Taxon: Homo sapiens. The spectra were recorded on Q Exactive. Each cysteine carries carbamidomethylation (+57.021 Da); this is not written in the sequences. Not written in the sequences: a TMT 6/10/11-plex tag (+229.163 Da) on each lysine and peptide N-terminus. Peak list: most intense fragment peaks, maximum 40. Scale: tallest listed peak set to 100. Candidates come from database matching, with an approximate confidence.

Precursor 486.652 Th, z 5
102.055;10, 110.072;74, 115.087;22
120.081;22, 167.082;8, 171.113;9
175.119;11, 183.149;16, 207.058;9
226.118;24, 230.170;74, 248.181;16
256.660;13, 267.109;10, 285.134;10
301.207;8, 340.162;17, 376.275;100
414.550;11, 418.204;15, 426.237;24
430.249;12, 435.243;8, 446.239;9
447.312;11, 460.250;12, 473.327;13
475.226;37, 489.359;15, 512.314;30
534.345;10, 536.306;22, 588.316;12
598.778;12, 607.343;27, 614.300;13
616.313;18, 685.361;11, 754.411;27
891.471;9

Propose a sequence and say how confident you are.
RGS(ph)PQNLPIEHHFACK
Probability: 99%

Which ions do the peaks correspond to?
* 376.275 = y_1
* 230.170 = intact tag
* 110.072 = imm H
* 475.226 = b_6++
* 512.314 = b_3-H3PO4
* 607.343 = y_3
* 754.411 = y_4
* 426.237 = b_6-H3PO4++
* 226.118 = internal-PQ
* 120.081 = imm F
* 536.306 = y_2
* 340.162 = internal-PQN
* 418.204 = b_5++
* 256.660 = b_3-H3PO4++
* 614.300 = internal-PIEHH
* 285.134 = internal-HF
* 102.055 = imm E
* 267.109 = internal-EH
* 446.239 = y_5++
* 891.471 = y_5

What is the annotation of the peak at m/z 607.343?
m/z 607.343 represents y_3, namely the last 3 residues (ACK), charge 1+.

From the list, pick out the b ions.
b5 and b6.

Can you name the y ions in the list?
y1, y2, y3, y4 and y5.